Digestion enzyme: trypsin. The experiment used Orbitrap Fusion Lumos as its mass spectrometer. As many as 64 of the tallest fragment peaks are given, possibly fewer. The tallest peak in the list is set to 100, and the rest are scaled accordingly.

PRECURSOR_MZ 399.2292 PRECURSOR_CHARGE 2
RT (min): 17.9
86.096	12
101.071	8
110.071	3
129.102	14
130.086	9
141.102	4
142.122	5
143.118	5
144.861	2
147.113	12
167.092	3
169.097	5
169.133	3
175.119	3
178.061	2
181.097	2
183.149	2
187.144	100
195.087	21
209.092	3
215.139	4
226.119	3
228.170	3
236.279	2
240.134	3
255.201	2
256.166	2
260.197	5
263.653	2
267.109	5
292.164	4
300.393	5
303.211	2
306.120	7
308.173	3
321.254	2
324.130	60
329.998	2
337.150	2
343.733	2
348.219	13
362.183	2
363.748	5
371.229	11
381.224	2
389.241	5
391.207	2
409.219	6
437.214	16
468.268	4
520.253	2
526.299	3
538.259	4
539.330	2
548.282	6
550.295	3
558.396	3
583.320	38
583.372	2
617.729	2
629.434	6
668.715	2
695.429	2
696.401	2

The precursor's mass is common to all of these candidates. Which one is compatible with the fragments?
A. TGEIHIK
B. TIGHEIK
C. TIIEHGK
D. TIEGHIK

B, which is TIGHEIK.

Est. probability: 99%
What each peak is: 147.113 (y1) | 260.197 (y2) | 389.241 (y3) | 526.299 (y4) | 263.653 (y4^2) | 583.320 (y5) | 292.164 (y5^2) | 696.401 (y6) | 215.139 (b2) | 409.219 (b4) | 538.259 (b5) | 129.102 (y1-H2O) | 130.086 (y1-NH3) | 371.229 (y3-H2O) | 391.207 (b4-H2O) | 520.253 (b5-H2O) | 187.144 (a2) | 381.224 (a4) | 167.092 (internal GH-CO) | 195.087 (internal GH) | 267.109 (internal HE) | 306.120 (internal GHE-H2O) | 308.173 (internal IGH) | 324.130 (internal GHE) | 437.214 (internal IGHE) | 86.096 (immonium L/I) | 110.071 (immonium H)